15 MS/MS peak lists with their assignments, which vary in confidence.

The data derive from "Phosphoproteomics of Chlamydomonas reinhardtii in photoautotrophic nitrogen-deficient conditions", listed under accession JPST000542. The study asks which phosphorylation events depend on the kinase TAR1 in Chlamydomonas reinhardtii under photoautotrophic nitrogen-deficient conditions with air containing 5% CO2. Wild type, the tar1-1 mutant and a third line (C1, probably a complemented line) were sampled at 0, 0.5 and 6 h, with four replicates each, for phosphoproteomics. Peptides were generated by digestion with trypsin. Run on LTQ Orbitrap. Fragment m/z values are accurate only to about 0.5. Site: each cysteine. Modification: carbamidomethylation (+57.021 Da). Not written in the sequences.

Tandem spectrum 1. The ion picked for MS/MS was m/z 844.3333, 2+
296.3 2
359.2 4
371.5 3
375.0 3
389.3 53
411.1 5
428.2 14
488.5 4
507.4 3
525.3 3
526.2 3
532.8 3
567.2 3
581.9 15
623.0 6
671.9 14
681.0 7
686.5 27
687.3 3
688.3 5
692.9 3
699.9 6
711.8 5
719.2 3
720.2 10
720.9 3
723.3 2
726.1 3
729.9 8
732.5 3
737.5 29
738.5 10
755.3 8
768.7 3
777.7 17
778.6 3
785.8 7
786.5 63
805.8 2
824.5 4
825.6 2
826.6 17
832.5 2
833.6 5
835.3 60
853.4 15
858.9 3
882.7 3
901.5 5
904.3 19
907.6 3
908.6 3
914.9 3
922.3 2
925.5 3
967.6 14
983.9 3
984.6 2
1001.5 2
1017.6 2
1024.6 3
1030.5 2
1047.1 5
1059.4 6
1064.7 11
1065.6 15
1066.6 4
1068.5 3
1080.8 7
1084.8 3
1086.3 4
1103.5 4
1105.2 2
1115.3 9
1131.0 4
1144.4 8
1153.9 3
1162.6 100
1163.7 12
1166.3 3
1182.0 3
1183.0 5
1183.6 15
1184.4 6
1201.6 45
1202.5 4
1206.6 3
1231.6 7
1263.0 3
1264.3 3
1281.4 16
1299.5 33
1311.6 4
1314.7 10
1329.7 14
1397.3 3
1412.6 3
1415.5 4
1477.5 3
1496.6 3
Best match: NDES[Phospho]PPDS[Phospho]PTVLTR
Probability correct: 0.98
Labelled peaks: y10 1162.6, y3 389.3, b11-98 1201.6, b11 1299.5, y6 686.5, b8-98 904.3, b11-18 1281.4, y9 1065.6, y10^2+ 581.9, y7 853.4, y11 1329.7, b4-98 428.2, y9-98 967.6, y10 13C 1163.7, y10-98 1064.7, b12-98 1314.7, b6 720.2, y12^2+ 729.9, y11-98 1231.6, b11-98 13C 1202.5, y11-18 1311.6, y4 488.5, b13-98 1415.5, y9 13C 1066.6, b3 359.2, y6 13C 687.3, b4 526.2, b5-98 525.3, b13-17 1496.6, b12 1412.6, b9-98 1001.5

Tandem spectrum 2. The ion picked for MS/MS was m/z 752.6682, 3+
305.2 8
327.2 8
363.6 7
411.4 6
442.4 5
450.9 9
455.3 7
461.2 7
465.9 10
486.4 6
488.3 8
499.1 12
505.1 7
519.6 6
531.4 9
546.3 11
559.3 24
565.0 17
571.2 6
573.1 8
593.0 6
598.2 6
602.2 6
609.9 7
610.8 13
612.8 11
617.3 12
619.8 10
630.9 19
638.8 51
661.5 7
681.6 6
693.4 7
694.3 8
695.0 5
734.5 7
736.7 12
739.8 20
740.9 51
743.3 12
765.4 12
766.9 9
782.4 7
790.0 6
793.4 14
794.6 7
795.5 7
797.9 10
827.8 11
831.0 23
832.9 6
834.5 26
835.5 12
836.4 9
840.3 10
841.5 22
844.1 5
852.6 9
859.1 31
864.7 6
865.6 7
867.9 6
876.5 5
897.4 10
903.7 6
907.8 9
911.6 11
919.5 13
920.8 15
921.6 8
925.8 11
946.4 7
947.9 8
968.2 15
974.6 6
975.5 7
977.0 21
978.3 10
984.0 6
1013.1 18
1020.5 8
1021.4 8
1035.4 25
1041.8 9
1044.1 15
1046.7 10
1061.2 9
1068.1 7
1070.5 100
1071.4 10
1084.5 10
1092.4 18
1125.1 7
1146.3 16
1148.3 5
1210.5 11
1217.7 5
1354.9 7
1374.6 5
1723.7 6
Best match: VDS[Phospho]ASGPGTPSGAGGGGASFAALER
Probability correct: 0.50
Alternative assignments: VDSAS[Phospho]GPGTPSGAGGGGASFAALER (prob. 0.40); VDSASGPGT[Phospho]PSGAGGGGASFAALER (prob. 0.05)
Positional isomers that this scan does not fully resolve.
Labelled peaks, taking the likeliest candidate: y20^2+ 859.1, y11 1035.4, y5 559.3, b23^2+ 977.0, b15-18^2+ 630.9, y12 1092.4, b13-18 or y13-17 1146.3, b22^2+ 920.8, y7 793.4, y14^2+ 610.8, b6-98 499.1, b20-18^2+ 840.3, y10 978.3, b24^2+ 1041.8, b19-18^2+ 766.9, y4 488.3, y7 13C 794.6, y9^2+ 461.2

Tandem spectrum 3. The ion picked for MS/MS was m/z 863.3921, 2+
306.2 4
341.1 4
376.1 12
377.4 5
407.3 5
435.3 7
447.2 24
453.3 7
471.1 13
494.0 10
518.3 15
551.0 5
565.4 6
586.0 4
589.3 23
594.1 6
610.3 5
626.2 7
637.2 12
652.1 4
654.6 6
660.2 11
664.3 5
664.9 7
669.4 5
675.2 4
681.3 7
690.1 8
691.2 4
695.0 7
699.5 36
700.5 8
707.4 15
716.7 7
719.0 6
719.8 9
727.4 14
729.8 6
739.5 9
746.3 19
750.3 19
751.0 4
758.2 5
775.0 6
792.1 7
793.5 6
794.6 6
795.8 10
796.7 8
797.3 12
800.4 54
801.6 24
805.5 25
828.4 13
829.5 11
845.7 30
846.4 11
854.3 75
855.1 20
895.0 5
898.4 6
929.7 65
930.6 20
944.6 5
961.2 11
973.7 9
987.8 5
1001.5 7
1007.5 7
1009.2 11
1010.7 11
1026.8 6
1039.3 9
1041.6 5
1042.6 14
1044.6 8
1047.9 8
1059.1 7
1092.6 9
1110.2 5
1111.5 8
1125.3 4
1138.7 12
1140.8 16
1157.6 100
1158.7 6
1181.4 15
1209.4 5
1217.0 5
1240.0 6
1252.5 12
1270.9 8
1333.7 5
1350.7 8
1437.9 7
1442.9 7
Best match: S[Phospho]SGGSIDLTPAAAAASNR
Probability correct: 0.65
Alternative assignments: SS[Phospho]GGSIDLTPAAAAASNR (prob. 0.25); SSGGS[Phospho]IDLTPAAAAASNR (prob. 0.10)
Positional isomers that this scan does not fully resolve.
Labelled peaks, taking the likeliest candidate: y12 1157.6, precursor-18^2+ 854.3, y10 929.7, b9-98 800.4, b8-98 699.5, y4 447.2, y6 589.3, y10 13C 930.6, y5 518.3, y11 1042.6, y9 828.4, b6-98 471.1, b8 797.3, y3 376.1, y7 660.2, b8-98 13C 700.5, b15 1350.7, y12 13C 1158.7, b9 898.4, a4 341.1

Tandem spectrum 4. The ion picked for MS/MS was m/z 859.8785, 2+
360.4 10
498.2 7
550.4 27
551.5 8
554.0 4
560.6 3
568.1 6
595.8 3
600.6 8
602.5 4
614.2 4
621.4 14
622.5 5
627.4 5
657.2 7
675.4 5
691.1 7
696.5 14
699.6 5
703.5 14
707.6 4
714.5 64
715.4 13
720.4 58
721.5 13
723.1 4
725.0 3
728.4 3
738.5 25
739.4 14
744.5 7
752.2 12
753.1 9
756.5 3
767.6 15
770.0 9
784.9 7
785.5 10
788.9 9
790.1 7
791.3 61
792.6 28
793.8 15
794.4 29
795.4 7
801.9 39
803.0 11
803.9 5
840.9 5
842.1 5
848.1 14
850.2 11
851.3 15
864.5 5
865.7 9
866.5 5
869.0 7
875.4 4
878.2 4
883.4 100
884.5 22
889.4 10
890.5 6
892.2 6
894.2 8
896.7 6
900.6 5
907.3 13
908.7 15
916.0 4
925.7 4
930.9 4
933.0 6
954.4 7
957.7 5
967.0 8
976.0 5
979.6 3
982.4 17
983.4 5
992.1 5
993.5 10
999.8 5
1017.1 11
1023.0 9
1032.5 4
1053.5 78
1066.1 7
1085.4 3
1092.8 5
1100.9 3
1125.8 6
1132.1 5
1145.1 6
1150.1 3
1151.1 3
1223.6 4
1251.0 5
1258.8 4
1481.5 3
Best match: T[Phospho]SLNGLAVAPTSS[Phospho]GGAR
Probability correct: 0.40
Alternative assignments: T[Phospho]SLNGLAVAPTS[Phospho]SGGAR (prob. 0.25); TS[Phospho]LNGLAVAPTSS[Phospho]GGAR (prob. 0.15); TS[Phospho]LNGLAVAPTS[Phospho]SGGAR (prob. 0.10)
Positional isomers that this scan does not fully resolve.
Labelled peaks, taking the likeliest candidate: y9 883.4, y11 1053.5, y8-98 714.5, y16-98^2+ or b7-17 720.4, y8-18 794.4, b8-98 738.5, y10 982.4, b8-98 13C 739.4, b9 907.3, y7 715.4, y9-98 785.5, b9-18 889.4, y10 13C 983.4, y13 1223.6, y6 614.2

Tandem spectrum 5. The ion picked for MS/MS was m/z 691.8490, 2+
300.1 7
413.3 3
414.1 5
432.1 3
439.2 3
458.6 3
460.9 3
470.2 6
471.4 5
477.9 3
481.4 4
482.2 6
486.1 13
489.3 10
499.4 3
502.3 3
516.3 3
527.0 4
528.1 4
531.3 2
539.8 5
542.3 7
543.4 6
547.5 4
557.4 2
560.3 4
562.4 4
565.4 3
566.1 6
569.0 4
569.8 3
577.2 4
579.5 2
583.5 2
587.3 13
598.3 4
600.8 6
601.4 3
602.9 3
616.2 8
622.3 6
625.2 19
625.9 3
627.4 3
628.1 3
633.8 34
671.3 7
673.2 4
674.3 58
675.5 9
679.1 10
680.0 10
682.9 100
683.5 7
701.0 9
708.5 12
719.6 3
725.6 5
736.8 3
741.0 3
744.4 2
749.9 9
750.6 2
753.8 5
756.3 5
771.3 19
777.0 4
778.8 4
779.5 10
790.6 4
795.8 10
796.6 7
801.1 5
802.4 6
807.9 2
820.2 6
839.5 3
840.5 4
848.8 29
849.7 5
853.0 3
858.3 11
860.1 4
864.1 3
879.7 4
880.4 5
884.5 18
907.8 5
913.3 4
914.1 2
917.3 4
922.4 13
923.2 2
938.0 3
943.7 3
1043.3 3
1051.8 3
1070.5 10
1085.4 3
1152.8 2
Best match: QAIGELLATATS[Phospho]K
Probability correct: 0.60
Alternative assignments: QAIGELLATAT[Phospho]SK (prob. 0.35)
Positional isomers that this scan does not fully resolve.
Labelled peaks, taking the likeliest candidate: precursor-18^2+ 682.9, y7 771.3, y8 884.5, y4 486.1, y5 587.3, b7-17 708.5, y10 1070.5, b8-17 779.5, y5-98 489.3, b5-17 482.2, b9-17 880.4, y6-98 560.3

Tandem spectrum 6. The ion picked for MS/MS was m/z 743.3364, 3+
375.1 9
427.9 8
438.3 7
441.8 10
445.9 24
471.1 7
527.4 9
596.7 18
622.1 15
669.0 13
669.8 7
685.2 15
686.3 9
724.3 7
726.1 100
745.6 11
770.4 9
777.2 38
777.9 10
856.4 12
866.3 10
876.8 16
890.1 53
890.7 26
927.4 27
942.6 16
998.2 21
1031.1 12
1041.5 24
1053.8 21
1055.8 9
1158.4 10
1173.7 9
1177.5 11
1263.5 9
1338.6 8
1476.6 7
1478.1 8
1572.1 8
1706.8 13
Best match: AS[Phospho]FNNIEDGFYISPAFLDK
Probability correct: 0.90
Labelled peaks: b12^2+ 726.1, y7 777.2, b16^2+ 927.4, y8 890.7, b18^2+ 1041.5, y8^2+ 445.9, y9 1053.8, b15 1706.8, b7 856.4, y9^2+ 527.4, y3 375.1, b11 1338.6

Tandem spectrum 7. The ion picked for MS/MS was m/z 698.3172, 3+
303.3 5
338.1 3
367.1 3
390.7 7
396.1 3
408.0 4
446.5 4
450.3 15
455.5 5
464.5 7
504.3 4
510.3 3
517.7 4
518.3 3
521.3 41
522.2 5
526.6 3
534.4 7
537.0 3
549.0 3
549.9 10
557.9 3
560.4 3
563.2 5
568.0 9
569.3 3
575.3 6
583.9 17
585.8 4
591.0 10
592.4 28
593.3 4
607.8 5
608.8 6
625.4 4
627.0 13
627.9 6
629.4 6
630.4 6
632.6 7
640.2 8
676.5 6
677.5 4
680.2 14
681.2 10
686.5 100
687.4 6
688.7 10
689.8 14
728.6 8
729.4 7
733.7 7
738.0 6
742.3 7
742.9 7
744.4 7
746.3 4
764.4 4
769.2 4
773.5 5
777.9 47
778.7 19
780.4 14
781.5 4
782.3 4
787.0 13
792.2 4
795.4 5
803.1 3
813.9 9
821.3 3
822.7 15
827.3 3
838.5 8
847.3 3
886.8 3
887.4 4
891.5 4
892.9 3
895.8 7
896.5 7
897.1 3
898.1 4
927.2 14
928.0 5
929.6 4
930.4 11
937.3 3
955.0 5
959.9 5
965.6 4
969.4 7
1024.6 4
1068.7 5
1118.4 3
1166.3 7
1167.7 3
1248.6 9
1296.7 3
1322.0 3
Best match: ALS[Phospho]SELNSNAVFSTAAM[Oxidation]QR
Probability correct: 0.60
Alternative assignments: ALSS[Phospho]ELNSNAVFSTAAM[Oxidation]QR (prob. 0.35)
Positional isomers that this scan does not fully resolve.
Labelled peaks, taking the likeliest candidate: b15-18^2+ 777.9, y4 521.3, y5 592.4, b11^2+ 583.9, b16^2+ 822.7, y3 450.3, y7 780.4, y8 927.2, b15^2+ 787.0, b5 568.0, b7 795.4, y4 13C 522.2, y2 303.3, y7 13C 781.5, y5 13C 593.3

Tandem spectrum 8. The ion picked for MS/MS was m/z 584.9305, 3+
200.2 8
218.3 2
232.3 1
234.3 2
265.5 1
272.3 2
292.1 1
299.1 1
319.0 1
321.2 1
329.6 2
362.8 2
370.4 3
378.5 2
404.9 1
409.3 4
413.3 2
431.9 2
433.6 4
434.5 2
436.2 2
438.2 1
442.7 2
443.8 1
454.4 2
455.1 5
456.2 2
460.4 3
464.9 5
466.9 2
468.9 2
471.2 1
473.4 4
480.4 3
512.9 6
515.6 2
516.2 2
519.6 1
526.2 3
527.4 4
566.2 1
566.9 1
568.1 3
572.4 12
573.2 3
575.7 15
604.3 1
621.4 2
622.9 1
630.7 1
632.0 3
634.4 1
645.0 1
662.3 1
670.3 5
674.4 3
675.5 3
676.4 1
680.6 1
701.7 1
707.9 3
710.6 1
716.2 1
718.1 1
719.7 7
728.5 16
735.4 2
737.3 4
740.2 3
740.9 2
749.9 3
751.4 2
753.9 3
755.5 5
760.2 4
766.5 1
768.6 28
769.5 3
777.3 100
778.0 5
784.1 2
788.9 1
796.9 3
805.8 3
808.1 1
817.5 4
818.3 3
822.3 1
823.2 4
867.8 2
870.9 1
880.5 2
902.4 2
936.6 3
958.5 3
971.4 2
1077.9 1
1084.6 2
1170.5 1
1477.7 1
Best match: AQPPPLANM[Oxidation]FSPS[Phospho]SGR
Probability correct: 0.65
Alternative assignments: AQPPPLANM[Oxidation]FSPSS[Phospho]GR (prob. 0.25); AQPPPLANM[Oxidation]FS[Phospho]PSSGR (prob. 0.10)
Positional isomers that this scan does not fully resolve.
Labelled peaks, taking the likeliest candidate: y14^2+ 777.3, y14-18^2+ 768.6, y14-98^2+ 728.5, y10^2+ 575.7, y6-98 572.4, b2 200.2, y6 670.3, b5-18 473.4, y7^2+ 409.3, y7 817.5, b7 675.5, b9 936.6, y10-98^2+ 526.2, y7 13C 818.3, b9^2+ 468.9, b7 13C 676.4

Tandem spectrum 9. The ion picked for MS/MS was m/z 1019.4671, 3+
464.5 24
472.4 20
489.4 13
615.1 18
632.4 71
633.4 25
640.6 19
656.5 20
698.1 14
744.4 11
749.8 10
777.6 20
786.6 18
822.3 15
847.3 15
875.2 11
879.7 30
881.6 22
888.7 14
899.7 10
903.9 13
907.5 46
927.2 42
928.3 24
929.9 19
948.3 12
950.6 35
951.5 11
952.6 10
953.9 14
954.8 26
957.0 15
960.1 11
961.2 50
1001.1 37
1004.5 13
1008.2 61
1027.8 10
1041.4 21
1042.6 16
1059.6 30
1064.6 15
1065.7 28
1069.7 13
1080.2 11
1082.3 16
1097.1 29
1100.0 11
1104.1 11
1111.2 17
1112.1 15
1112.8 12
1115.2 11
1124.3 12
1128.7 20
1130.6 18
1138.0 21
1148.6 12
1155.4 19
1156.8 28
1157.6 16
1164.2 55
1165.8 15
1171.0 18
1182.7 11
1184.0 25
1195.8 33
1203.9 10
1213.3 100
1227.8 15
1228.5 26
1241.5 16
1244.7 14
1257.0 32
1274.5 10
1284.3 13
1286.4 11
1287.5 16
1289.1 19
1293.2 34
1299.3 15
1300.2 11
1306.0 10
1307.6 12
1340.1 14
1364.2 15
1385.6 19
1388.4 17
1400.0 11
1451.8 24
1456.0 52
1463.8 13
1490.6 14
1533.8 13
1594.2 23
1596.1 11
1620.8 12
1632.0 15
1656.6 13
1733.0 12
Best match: YSLS[Phospho]GSGVNLVAAGEGGEEASNPVVCPDIK
Probability correct: 0.30
Alternative assignments: YSLSGS[Phospho]GVNLVAAGEGGEEASNPVVCPDIK (prob. 0.30); YS[Phospho]LSGSGVNLVAAGEGGEEASNPVVCPDIK (prob. 0.30)
Positional isomers that this scan does not fully resolve.
Labelled peaks, taking the likeliest candidate: b25^2+ 1213.3, y5 632.4, b21^2+ 1008.2, b29^2+ 1456.0, y8 or b9-18 927.2, y19^2+ 950.6, b26^2+ 1293.2, b11-98 1059.6, y17^2+ 879.7, b22^2+ 1065.7, b12 1228.5, y5 13C 633.4, y9 or b10-17 1041.4, y10 1128.7, y15^2+ 786.6, b9-98 847.3

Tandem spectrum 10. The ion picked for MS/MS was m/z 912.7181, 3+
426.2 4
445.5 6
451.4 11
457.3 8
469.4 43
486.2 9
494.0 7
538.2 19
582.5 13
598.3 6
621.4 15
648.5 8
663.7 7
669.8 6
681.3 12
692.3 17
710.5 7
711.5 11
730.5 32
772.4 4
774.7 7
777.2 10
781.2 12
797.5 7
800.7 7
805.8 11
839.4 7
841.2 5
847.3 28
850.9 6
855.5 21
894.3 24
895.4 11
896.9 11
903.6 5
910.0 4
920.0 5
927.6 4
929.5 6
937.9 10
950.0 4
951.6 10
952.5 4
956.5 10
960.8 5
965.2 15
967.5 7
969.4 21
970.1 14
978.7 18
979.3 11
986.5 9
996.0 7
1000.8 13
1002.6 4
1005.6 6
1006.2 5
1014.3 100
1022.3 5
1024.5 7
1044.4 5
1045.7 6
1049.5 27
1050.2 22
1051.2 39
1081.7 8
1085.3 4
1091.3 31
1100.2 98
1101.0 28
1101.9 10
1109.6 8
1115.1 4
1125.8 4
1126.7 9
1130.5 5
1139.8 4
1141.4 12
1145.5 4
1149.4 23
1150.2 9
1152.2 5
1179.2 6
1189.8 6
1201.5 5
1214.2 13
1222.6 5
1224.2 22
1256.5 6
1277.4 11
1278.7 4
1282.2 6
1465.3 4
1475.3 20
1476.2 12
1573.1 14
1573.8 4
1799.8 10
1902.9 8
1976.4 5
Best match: [Gln->pyro-Glu]-QQAQVTAAEDT[Phospho]AS[Phospho]EPEPEPKPVDR
Probability correct: 0.98
Labelled peaks: y17^2+ 1014.3, y19^2+ 1100.2, y8^2+ 469.4, y19-98^2+ 1051.2, y12^2+ 730.5, y19-18^2+ or y19-17^2+ 1091.3, y14-18^2+ 847.3, y18^2+ or y9-17 1049.5, y20^2+ 1149.4, b22^2+ 1224.2, y16-18^2+ 969.4, b5 538.2, y16^2+ 978.7, b7-18 692.3, b6-18 621.4, y17-98^2+ 965.2, y10^2+ 582.5, y12-98^2+ 681.3, b8 781.2, b12 1277.4, y6 711.5, b16 1799.8, y4 486.2, b7 710.5, y16-98^2+ 929.5, y10-18 1145.5

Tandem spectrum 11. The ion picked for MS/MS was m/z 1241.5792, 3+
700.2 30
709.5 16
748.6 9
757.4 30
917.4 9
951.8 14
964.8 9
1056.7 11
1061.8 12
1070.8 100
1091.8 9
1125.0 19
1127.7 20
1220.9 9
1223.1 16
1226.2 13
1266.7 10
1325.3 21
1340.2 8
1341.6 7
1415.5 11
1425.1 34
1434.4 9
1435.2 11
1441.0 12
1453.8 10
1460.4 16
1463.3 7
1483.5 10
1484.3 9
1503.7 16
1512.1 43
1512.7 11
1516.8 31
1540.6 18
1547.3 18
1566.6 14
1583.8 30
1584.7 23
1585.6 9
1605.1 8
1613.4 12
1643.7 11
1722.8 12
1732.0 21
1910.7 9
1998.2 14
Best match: [Gln->pyro-Glu]-QGGSGKPGGAS[Phospho]M[Oxidation]DNFLPDDSTLGLVGESLVGGPATLNK
Probability correct: 0.55
Alternative assignments: [Gln->pyro-Glu]-QGGS[Phospho]GKPGGASM[Oxidation]DNFLPDDSTLGLVGESLVGGPATLNK (prob. 0.30)
Positional isomers that this scan does not fully resolve.
Labelled peaks, taking the likeliest candidate: y22^2+ 1070.8, y16 1512.1, b29-18^2+ 1425.1, b16 1583.8, y7 700.2, y8 757.4, b16 13C 1584.7, b36^2+ 1732.0, b27-18^2+ 1325.3, b33-98^2+ 1540.6, b9 709.5, y10-18 951.8, b16-17 1566.6, y32^2+ 1613.4, y22-18^2+ 1061.8, y11 1056.7, b29^2+ 1434.4, y20^2+ 964.8, b26-98^2+ 1220.9, b19 1910.7, y14 1341.6

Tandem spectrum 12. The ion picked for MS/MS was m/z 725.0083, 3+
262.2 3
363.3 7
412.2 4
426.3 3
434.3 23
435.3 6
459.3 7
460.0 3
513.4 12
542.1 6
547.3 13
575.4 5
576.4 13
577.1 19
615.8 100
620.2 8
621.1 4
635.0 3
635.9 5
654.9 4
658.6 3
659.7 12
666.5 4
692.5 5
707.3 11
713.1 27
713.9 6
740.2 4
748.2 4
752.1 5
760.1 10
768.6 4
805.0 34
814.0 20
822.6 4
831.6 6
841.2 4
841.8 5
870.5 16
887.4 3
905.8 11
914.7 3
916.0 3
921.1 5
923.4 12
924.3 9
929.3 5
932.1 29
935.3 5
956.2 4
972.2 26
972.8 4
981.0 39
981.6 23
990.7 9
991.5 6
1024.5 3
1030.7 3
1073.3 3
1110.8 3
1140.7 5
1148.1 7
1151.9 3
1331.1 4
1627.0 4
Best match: VIPPPS[Phospho]PGVFS[Phospho]PGSFLATSR
Probability correct: 0.85
Alternative assignments: VIPPPS[Phospho]PGVFSPGS[Phospho]FLATSR (prob. 0.15)
Positional isomers that this scan does not fully resolve.
Labelled peaks, taking the likeliest candidate: y18^2+ 981.0, b15-18^2+ 805.0, y18-98^2+ 932.1, y18-18^2+ 972.2, y4 434.3, b15^2+ 814.0, b16^2+ 870.5, y5 547.3, y11-98^2+ 576.4, y17-18^2+ 923.4, b17^2+ 905.8, b11^2+ 620.2, y3 363.3, y4 13C 435.3, b11-98 1140.7, y14^2+ 752.1, b7 768.6, y2 262.2

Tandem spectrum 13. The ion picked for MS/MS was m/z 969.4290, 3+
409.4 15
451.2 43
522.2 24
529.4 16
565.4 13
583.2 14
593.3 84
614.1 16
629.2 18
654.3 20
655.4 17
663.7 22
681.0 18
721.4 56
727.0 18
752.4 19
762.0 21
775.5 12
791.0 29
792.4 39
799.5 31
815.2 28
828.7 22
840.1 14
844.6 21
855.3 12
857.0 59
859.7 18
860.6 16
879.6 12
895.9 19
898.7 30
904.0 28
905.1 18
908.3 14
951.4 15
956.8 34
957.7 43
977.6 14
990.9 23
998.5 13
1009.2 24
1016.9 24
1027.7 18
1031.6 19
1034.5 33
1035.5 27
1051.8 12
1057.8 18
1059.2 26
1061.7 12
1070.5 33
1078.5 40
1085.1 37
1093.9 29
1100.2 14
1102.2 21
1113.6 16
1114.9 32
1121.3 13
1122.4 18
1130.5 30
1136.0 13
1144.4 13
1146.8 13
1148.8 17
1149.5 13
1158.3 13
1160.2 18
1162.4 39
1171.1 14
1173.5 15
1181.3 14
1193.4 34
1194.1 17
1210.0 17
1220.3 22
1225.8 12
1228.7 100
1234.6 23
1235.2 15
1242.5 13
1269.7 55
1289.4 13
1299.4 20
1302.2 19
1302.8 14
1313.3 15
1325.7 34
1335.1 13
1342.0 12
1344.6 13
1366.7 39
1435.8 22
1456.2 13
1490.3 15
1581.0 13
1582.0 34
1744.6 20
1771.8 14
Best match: ALSS[Phospho]ELASSNMAAAAAAFNANAAQAAM[Oxidation]ER
Probability correct: 0.55
Alternative assignments: ALS[Phospho]SELASSNMAAAAAAFNANAAQAAM[Oxidation]ER (prob. 0.45)
Positional isomers that this scan does not fully resolve.
Labelled peaks, taking the likeliest candidate: b26^2+ 1228.7, y5 593.3, y6 721.4, y3 451.2, y22^2+ 1078.5, b28^2+ 1366.7, y11 1162.4, y7 792.4, b25^2+ 1193.4, y21^2+ 1034.5, b17^2+ 799.5, b22-98^2+ 1009.2, y4 522.2, y25^2+ 1234.6, y20^2+ 990.9, y15^2+ 762.0, b7-98 654.3, b7 752.4, b27^2+ 1302.2, y23^2+ 1113.6, y9 977.6, b12 1242.5

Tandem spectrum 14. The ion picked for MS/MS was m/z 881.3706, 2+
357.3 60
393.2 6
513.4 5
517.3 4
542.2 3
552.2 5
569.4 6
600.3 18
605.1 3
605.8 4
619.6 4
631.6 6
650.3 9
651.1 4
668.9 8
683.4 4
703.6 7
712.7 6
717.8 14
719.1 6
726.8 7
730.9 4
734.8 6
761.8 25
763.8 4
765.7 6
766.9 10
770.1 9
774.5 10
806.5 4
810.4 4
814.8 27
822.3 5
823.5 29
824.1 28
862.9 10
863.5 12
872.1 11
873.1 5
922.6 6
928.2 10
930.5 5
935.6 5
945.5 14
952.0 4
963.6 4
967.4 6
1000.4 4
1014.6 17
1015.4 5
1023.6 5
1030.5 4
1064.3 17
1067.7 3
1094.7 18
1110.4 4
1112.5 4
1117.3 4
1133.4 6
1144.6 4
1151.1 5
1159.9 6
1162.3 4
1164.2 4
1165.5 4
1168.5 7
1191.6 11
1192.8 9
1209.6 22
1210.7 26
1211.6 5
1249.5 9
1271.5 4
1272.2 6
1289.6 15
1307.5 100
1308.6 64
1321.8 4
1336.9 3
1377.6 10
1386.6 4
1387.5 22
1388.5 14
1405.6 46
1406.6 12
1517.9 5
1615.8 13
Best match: AASGS[Phospho]PVS[Phospho]SEESGVPLK
Probability correct: 0.75
Alternative assignments: AAS[Phospho]GSPVS[Phospho]SEESGVPLK (prob. 0.15); AASGS[Phospho]PVSS[Phospho]EESGVPLK (prob. 0.05)
Positional isomers that this scan does not fully resolve.
Labelled peaks, taking the likeliest candidate: b14-98 1307.5, y12 1308.6, y3 357.3, b14 1405.6, y12-98 1210.7, b14-18 1387.5, y6 600.3, y10-98 1014.6, b11-98 1064.3, y14-98^2+ 717.8, y9 945.5, b14-18 13C 1388.5, b16 1615.8, b14 13C 1406.6, precursor-18^2+ 872.1, y14^2+ 766.9, y13-98 1377.6, b7 650.3, b12 1249.5, b7-98 552.2, y5 513.4, b11 1162.3, b7 13C 651.1, y10 1112.5, b9-98 806.5, y15^2+ 810.4

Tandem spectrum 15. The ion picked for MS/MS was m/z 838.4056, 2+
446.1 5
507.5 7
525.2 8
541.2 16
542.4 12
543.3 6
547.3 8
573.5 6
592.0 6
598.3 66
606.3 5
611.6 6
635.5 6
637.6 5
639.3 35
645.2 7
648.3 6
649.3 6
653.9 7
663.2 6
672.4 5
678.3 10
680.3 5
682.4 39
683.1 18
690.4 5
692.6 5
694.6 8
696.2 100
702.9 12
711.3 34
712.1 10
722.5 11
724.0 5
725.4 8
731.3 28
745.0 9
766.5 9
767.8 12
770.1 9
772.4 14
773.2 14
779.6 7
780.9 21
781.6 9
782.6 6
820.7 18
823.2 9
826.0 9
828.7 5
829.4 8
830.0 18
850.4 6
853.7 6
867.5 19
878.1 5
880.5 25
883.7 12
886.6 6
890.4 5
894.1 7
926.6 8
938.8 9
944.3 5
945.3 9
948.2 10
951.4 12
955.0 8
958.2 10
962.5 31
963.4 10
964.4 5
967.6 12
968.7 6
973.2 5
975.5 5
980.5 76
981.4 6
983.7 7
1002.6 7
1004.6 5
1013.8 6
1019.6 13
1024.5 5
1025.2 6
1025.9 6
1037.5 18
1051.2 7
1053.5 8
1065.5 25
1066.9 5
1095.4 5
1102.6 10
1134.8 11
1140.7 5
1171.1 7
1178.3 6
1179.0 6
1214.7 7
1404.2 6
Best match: DVGPELNAALGPSLS[Phospho]R
Probability correct: 0.55
Alternative assignments: DVGPELNAALGPS[Phospho]LSR (prob. 0.45)
Positional isomers that this scan does not fully resolve.
Labelled peaks, taking the likeliest candidate: y6 696.2, b10 980.5, y6-98 598.3, y14-98^2+ 682.4, y5 639.3, y7-98 711.3, b10-18 962.5, y14^2+ 731.3, y8 880.5, y10 1065.5, y15^2+ 780.9, b9 867.5, b11 1037.5, b11-18 1019.6, y13^2+ 702.9, y9 951.4, y10-98 967.6, y6-18 678.3, y7-98 13C 712.1, y4-17 525.2, precursor-18^2+ 829.4, b7 725.4, b9-17 850.4, y10-98 13C 968.7, b10 13C 981.4